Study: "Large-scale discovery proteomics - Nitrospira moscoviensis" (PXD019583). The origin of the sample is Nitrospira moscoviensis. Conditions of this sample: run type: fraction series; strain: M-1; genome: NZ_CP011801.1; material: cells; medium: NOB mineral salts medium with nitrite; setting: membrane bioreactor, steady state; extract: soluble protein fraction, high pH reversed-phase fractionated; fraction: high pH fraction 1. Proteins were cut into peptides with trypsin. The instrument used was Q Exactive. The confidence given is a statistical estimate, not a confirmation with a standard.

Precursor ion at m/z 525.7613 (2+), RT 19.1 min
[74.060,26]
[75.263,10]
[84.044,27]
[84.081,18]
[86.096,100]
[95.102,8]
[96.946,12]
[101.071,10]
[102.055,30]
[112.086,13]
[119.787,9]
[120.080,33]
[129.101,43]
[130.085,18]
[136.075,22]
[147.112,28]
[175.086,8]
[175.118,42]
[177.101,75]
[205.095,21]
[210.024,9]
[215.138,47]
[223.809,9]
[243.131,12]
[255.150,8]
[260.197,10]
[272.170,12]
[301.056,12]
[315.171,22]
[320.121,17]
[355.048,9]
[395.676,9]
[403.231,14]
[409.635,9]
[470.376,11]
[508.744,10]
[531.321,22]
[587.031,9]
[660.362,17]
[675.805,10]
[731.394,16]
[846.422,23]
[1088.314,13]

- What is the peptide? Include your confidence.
  GFDAEKVER, probability 0.99

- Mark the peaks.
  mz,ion
177.101,a2
175.118,y1
120.080,imm. F
102.055,imm. E
84.044,imm. E-H2O
846.422,y7
531.321,y4
205.095,b2
84.081,imm. K-NH3
660.362,y5
320.121,b3
731.394,y6
403.231,y3
112.086,imm. R-NH3

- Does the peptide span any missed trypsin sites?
  Total missed: 1 (after K6).

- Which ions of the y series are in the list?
  y1, y3, y4, y5, y6 and y7.

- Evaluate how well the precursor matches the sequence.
  The computed m/z is 525.7644; the error is therefore -5.8 ppm.

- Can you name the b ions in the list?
  b2 and b3.